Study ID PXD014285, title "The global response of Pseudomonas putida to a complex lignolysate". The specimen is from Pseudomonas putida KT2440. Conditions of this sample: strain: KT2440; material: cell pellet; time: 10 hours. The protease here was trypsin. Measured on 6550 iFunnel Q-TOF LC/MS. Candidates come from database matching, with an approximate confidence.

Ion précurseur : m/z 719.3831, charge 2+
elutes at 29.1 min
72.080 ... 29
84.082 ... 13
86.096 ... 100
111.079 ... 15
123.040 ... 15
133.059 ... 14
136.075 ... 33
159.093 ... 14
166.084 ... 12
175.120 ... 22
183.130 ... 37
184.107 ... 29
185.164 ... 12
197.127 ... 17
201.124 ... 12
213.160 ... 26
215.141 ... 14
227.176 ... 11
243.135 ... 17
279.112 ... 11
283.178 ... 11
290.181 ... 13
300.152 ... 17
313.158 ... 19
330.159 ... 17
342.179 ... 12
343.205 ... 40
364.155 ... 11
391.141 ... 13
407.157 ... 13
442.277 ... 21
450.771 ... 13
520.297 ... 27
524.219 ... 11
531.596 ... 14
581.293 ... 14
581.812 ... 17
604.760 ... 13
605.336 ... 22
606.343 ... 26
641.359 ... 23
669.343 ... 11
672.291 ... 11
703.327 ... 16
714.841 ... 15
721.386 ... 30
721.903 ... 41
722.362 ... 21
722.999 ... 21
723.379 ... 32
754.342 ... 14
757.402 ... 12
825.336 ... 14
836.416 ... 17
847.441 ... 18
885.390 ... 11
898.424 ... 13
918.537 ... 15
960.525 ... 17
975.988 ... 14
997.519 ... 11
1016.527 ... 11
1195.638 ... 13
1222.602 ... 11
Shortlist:
#1 LEYNSLLYVPAR	confident
PTMs: none
Theoretical neutral mass: 1436.7664 Da
Precursor error: -10.2 ppm
Cleavages seen: 6 of 11
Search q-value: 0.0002
Precursor neutral mass: 1436.752 Da
Annotation:
86.096 imm. L/I
343.205 y3
136.075 imm. Y
72.080 imm. V
605.336 y5
175.120 y1
442.277 y4
243.135 b2
703.327 b6-NH3
918.537 y8
215.141 a2
407.157 internal EYN
1195.638 y10
450.771 y8-H2O++